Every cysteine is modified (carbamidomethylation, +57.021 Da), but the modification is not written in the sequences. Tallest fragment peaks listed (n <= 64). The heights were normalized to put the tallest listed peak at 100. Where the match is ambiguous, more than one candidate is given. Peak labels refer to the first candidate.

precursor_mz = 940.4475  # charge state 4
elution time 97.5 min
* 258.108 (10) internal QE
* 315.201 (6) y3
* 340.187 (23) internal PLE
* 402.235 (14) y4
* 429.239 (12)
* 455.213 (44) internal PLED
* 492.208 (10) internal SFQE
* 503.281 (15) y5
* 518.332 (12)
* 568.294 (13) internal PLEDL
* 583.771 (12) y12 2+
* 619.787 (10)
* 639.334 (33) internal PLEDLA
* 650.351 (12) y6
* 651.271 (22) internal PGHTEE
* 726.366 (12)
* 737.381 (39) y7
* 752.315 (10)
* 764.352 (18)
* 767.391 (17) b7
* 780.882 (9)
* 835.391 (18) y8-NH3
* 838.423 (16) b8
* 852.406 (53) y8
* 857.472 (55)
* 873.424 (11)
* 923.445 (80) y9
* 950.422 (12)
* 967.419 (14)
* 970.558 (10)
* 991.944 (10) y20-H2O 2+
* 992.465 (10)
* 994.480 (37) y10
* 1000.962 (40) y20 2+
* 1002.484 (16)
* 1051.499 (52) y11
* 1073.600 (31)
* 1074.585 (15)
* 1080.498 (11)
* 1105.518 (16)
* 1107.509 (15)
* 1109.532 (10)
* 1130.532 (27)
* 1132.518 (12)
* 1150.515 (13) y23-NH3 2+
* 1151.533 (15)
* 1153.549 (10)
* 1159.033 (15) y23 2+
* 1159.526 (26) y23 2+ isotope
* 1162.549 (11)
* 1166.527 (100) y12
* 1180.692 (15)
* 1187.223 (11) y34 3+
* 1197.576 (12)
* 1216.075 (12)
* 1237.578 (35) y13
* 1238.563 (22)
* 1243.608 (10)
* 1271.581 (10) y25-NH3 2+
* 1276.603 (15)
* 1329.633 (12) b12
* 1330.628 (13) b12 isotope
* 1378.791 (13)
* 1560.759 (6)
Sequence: AQPLEDLASFQELSQTPGHTEELAN[Deamidated]GAADSFTSAPK, fairly confident, 90%
Modified residues: deamidation on N25
Formula: C162H248N42O61
Calculated mass: 3757.7595 Da
Precursor mass error: +0.4 ppm
Share of listed intensity explained: 62%
Cleavages seen: 17 of 35
Taxon: Homo sapiens
Measured neutral mass: 3757.761 Da

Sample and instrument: The sample was taken from Homo sapiens. Recorded for this sample: method: label-free. The proteins were cleaved with trypsin. Fragmentation by HCD.